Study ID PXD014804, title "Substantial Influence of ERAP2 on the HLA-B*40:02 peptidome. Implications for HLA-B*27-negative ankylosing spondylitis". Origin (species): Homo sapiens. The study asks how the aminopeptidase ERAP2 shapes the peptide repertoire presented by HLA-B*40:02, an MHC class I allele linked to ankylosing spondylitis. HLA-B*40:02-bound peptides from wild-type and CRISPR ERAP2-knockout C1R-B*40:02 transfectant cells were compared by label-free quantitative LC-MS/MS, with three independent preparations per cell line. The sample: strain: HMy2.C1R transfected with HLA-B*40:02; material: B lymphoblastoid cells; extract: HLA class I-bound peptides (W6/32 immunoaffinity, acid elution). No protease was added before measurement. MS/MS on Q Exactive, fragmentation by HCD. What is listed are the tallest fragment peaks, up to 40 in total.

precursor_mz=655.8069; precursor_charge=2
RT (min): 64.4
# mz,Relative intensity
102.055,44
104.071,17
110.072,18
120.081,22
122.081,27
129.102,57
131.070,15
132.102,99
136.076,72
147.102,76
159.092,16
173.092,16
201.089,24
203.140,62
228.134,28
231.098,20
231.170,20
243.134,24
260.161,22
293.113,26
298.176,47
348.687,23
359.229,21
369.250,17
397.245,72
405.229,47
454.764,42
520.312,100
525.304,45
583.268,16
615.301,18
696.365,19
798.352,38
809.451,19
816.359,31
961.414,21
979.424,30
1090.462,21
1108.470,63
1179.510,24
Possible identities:
  EEWRSQYEAL - probable
Chemical formula: C58H83N15O20 | Precursor mass error: +4.1 ppm | Intensity explained: 39% | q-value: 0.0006 | Protein match: TRAF3-interacting JNK-activating modulator (TRAF3IP3, Q9Y228) | Location: 316-325 | Neutral mass: 1309.599 Da | Residues whose order the peaks leave open: E1-Q6
Identified fragments: y1 132.10; y2 203.14; b6 816.36; b7 979.42; b8 1108.47; b9 1179.51; b4-H2O 583.27; b6-H2O 798.35; b7-H2O 961.41; b8-H2O 1090.46; a1 102.06; a2 231.10; immonium Y 136.08; immonium W 159.09